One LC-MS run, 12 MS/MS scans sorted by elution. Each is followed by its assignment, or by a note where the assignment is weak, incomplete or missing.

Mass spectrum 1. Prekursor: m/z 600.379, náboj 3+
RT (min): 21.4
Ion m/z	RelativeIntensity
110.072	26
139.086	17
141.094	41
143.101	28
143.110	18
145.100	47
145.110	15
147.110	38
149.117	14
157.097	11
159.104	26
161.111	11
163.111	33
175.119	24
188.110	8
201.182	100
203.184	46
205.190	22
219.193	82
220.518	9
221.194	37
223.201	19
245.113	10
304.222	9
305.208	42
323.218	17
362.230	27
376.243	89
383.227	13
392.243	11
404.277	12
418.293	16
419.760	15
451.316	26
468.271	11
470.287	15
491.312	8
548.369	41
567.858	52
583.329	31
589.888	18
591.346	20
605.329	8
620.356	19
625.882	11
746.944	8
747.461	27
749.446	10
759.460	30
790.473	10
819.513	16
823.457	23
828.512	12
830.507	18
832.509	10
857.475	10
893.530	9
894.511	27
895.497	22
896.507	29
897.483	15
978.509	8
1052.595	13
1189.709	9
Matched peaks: 548.369 (y2), 451.316 (y1), 620.356 (b3), 589.888 (y5++), 392.243 (b1), 625.882 (b6++), 491.312 (b2)
Match: (itraq8)-SVEPTK(itraq8)PK(itraq8) picked at isotope +1
Certainty: moderate

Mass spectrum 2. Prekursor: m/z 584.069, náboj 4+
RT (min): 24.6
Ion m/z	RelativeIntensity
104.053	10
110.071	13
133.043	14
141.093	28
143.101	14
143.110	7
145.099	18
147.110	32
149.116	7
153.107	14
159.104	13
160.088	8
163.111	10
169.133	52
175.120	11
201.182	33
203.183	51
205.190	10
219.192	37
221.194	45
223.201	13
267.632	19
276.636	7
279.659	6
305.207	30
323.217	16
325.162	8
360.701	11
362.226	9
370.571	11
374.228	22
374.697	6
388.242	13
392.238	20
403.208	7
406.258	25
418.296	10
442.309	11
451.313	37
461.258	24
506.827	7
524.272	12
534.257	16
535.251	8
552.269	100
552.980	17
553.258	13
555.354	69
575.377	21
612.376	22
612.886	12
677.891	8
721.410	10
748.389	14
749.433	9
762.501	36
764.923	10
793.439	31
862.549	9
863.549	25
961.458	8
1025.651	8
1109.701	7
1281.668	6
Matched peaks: 552.269 (b2), 555.354 (y4++), 451.313 (y1), 793.439 (y9++), 305.207 (cleaved tag), 612.376 (y5++), 392.238 (b1), 534.257 (b2-H2O), 748.389 (b4), 133.043 (immonium C(cam)), 524.272 (a2), 442.309 (y2++), 370.571 (y4+++), 104.053 (immonium M), 764.923 (y8++), 721.410 (y7++), 677.891 (y6++), 961.458 (b7-H2O), 1109.701 (y4), 506.827 (y3++)
Match: (itraq8)-SC(cam)PVGSSMNPEK(itraq8)K(itraq8)
Certainty: very high
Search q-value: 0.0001
Residues whose order the peaks leave open: P3-V4

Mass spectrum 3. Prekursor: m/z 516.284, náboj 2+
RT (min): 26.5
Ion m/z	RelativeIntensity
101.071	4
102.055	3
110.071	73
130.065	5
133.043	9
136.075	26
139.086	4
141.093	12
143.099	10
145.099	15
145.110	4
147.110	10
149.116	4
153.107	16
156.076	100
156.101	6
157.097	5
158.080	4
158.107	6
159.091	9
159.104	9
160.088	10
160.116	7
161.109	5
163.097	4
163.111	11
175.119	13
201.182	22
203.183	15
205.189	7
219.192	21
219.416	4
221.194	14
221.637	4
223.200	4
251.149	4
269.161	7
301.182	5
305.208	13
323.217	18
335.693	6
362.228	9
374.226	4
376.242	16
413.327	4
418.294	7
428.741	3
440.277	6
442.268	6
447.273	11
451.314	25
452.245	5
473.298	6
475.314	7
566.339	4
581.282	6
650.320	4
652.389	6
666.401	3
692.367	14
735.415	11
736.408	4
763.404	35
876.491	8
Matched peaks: 156.076 (y1), 110.071 (immonium H), 763.404 (b5), 692.367 (b4), 362.228 (b1), 133.043 (immonium C(cam)), 876.491 (b6), 269.161 (y2), 475.314 (b2), 251.149 (y2-H2O)
Match: (itraq8)-GLC(cam)GAIH
Certainty: high
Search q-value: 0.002
Residues whose order the peaks leave open: C3-G4

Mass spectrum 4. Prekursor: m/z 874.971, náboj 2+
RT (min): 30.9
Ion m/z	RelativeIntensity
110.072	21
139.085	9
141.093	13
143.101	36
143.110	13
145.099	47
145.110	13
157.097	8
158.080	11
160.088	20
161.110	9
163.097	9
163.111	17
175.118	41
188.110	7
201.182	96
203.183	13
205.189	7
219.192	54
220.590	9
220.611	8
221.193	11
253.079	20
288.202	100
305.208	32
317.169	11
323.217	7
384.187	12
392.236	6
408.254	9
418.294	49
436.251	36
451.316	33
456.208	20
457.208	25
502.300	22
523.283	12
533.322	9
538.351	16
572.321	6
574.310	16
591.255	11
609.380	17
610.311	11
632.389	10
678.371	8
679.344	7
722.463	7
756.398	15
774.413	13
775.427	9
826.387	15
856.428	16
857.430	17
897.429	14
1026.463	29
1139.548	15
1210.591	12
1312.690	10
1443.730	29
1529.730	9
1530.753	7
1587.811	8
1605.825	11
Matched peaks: 436.251 (b1), 451.316 (y1), 1026.463 (b7), 609.380 (y3), 538.351 (y2), 1139.548 (b8), 826.387 (b5), 897.429 (b6), 523.283 (b2), 1210.591 (b9), 610.311 (b3), 1312.690 (y10), 408.254 (a1), 722.463 (y4), 679.344 (b4-H2O)
Match: (itraq8)-MSSSEAELASK(itraq8) picked at isotope +1
Certainty: very high
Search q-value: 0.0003
Residues whose order the peaks leave open: S4-E5

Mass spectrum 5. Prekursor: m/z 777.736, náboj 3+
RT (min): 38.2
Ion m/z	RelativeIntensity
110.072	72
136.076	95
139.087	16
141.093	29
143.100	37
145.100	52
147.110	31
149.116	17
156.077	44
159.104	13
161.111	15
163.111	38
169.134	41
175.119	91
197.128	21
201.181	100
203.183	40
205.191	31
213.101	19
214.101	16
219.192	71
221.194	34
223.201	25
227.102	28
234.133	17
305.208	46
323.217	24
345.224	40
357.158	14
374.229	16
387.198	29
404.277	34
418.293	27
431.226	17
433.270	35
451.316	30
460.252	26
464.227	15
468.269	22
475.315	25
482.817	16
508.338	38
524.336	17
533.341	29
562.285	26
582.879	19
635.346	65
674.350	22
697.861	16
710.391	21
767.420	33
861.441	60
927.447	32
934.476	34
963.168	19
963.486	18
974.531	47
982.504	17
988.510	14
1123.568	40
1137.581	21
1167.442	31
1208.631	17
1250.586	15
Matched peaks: 136.076 (immonium Y), 635.346 (b3), 861.441 (b5), 974.531 (b6), 1123.568 (y8), 508.338 (y2), 404.277 (b1), 767.420 (y5), 927.447 (y6), 451.316 (y1), 562.285 (y8++), 475.315 (b2), 710.391 (y4), 1137.581 (b7), 1208.631 (b8), 431.226 (int. YAPV), 464.227 (y6++), 357.158 (int. PVC(cam))
Match: (itraq8)-VAC(cam)PEIYAPVC(cam)GSDGK(itraq8)
Certainty: very high
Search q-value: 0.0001
Residues whose order the peaks leave open: P4-E5, P9-V10, S13-D14

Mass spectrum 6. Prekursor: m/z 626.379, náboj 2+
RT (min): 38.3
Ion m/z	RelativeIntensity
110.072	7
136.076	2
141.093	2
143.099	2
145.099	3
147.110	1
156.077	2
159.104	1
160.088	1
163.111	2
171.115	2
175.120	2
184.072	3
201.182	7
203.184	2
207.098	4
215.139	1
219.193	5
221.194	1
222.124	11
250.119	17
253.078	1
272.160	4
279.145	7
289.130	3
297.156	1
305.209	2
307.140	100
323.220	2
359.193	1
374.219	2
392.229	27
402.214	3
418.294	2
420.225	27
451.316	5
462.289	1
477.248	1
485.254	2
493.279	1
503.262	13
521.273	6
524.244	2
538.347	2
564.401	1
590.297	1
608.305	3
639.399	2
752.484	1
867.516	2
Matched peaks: 451.316 (y1), 272.160 (b3), 639.399 (y3), 538.347 (y2), 867.516 (y5), 752.484 (y4)
Match: TGIIDLTSK(itraq8)
Certainty: high
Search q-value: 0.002
Residues whose order the peaks leave open: T1-I3

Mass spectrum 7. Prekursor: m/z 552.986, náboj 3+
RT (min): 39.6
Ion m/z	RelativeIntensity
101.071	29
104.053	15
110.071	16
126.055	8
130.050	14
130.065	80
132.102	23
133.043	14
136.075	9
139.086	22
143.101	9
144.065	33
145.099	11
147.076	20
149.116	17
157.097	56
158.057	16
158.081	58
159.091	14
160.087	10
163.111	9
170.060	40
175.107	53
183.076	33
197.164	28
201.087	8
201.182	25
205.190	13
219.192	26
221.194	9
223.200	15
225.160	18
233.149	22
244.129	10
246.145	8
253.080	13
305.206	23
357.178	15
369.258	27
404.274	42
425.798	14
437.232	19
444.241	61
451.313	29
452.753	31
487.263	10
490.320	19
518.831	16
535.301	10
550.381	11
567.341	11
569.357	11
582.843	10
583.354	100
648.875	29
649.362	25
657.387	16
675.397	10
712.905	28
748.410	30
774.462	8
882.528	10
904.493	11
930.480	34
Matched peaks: 583.354 (b5++), 648.875 (b6++), 101.071 (immonium Q), 712.905 (b7++), 369.258 (b1++), 132.102 (y1), 233.149 (y2), 490.320 (b3++), 518.831 (b4++), 104.053 (immonium M), 425.798 (b2++)
Match: (itraq8)-K(itraq8)LEGEMQTL
Certainty: very high
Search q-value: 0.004
Residues whose order the peaks leave open: none

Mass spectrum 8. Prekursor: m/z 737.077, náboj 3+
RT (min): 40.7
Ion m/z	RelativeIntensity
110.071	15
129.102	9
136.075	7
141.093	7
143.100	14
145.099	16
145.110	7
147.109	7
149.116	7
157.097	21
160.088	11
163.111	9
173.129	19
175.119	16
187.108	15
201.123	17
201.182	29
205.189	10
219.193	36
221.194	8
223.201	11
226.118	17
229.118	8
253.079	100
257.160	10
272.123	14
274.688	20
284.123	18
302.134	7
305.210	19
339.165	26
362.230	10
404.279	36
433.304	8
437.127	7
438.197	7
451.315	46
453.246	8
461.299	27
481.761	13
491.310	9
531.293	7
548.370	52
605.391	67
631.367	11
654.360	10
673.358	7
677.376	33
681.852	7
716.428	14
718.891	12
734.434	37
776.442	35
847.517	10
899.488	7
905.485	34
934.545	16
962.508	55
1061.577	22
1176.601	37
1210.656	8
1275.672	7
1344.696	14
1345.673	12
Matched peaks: none made
Match: no confident match

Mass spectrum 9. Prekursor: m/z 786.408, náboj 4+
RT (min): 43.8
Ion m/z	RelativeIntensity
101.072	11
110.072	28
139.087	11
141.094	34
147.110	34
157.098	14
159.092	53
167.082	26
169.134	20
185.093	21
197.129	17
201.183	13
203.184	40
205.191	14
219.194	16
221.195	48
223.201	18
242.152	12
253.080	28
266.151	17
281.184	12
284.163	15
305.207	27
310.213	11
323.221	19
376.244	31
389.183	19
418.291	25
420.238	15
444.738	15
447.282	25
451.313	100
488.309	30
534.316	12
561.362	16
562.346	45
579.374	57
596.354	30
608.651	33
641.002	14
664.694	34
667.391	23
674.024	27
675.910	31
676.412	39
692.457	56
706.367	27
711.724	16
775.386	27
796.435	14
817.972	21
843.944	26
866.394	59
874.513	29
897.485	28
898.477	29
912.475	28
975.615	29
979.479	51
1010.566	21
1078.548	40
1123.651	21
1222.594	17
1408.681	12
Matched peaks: 866.394 (y7), 979.479 (y8), 1078.548 (y9), 1222.594 (y11)
Match: (itraq8)-LERTEFILPEVDGNGSVLDSVC(cam)MVR picked at isotope +3
Certainty: very low
Alternatives: (itraq8)-LERTEFILPEVDGN(deam)GSVLDSVC(cam)MVR picked at isotope +2 (very low)
A deamidated peptide is hard to tell from a heavier isotope of the unmodified one.

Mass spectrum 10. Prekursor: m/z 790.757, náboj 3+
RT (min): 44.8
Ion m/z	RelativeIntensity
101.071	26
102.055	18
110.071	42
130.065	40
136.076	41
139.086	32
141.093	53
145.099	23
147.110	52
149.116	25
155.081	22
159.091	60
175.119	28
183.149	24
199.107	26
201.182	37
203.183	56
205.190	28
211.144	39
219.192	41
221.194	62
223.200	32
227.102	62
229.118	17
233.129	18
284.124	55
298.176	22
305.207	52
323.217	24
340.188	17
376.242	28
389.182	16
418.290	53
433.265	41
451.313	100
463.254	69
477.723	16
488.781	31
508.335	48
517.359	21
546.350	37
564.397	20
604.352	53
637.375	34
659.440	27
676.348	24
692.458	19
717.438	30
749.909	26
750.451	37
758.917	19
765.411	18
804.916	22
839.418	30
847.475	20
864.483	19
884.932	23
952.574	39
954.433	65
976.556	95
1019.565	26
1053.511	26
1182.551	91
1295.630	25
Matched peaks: 451.313 (y1), 976.556 (y6), 1182.551 (b7), 954.433 (b5), 508.335 (y2), 136.076 (immonium Y), 750.451 (y4), 637.375 (y3), 488.781 (y6++), 839.418 (b4), 1053.511 (b6), 101.071 (immonium Q), 1295.630 (b8), 676.348 (b3), 102.055 (immonium E)
Match: (itraq8)-NQEYDVEIVPEIEGK(itraq8)
Certainty: very high
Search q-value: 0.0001
Residues whose order the peaks leave open: N1-E3, P10-E11

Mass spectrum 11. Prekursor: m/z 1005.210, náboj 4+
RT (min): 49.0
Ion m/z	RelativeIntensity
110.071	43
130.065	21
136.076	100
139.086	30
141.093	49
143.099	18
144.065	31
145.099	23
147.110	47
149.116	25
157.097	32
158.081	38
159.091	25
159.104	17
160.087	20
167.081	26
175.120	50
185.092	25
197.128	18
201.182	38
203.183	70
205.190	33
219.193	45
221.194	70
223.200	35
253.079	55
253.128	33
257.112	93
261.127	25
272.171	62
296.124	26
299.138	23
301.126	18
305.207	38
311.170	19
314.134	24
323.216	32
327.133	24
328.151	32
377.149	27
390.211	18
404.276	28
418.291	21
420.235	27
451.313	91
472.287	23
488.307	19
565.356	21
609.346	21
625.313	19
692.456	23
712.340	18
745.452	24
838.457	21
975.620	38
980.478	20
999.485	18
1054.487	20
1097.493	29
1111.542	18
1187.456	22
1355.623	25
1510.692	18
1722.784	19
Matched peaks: 136.076 (immonium Y), 272.171 (y2), 175.120 (y1), 110.071 (immonium H), 327.133 (b2), 299.138 (a2), 472.287 (y4), 1187.456 (b11), 609.346 (y5), 1722.784 (y14), 1510.692 (y12)
Match: YYVC(cam)VDASGDGVLLPSEPVNC(cam)PDGQYFNEYHTVPR
Certainty: low

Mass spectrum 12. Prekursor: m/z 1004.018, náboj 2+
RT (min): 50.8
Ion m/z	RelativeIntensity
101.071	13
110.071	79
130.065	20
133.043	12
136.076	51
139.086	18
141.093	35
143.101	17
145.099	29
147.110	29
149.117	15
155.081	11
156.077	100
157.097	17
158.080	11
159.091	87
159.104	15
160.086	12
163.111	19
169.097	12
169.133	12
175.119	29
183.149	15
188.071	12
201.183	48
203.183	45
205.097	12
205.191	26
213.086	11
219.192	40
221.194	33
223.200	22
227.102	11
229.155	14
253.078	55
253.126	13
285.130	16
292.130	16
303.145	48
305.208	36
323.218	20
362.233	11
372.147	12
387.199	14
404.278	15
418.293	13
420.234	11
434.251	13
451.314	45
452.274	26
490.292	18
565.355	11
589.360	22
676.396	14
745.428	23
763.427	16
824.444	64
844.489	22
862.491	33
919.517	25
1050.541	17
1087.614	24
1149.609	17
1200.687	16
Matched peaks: 159.091 (immonium W), 862.491 (b6), 919.517 (b7), 1087.614 (b9), 844.489 (b6-H2O), 589.360 (b3), 490.292 (b2), 1200.687 (b10), 763.427 (b5), 387.199 (y3-H2O), 676.396 (b4), 101.071 (immonium Q), 362.233 (b1)
Match: (itraq8)-GQVSSVGPAITEDGWLS
Certainty: very high
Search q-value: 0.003
Residues whose order the peaks leave open: P8-A9, T11-S17

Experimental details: The analysed material came from Penaeus vannamei. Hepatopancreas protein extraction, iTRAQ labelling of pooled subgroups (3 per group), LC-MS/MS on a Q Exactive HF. Recorded for this sample: material: hepatopancreas; treatment: white spot syndrome virus infection; time: 12 h post infection. Enzyme used for proteolysis: trypsin. Spectrometer: Q Exactive HF.